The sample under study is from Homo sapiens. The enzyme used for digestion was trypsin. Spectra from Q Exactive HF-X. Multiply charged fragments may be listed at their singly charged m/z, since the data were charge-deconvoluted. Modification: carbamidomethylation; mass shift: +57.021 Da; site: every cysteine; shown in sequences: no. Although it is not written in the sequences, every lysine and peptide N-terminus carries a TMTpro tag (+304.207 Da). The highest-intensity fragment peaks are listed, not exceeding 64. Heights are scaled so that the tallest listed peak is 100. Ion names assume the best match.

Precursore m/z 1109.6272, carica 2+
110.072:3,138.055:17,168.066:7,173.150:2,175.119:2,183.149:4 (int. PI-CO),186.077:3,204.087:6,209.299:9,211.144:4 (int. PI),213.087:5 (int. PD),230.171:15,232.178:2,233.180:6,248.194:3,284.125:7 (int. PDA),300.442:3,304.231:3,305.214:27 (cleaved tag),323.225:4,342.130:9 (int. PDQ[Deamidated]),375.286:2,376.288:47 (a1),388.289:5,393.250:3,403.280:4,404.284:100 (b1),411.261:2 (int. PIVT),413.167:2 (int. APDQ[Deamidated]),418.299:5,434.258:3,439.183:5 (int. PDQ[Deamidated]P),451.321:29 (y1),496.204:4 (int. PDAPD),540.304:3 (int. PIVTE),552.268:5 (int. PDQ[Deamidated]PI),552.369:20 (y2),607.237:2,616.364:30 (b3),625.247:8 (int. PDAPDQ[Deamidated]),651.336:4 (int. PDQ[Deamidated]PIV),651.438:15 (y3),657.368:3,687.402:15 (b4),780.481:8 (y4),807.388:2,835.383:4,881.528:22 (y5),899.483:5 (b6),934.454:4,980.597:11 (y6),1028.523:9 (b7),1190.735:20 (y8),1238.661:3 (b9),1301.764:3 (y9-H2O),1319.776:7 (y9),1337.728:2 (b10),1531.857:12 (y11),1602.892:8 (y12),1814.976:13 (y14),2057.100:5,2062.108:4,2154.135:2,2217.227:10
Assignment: VPDAPDQ[Deamidated]PIVTEVTK - almost certain
Modified residues: deamidation on Q7
Precursor error: +0.4 ppm
Explained intensity: 76%
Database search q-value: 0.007
From protein: Titin (TTN, Q8WZ42)
Residues: 17938-17952
Taxon: Homo sapiens
Precursor neutral mass: 2217.240 Da
Order not shown by the fragments: P2-D3, P5-D6, P8-I9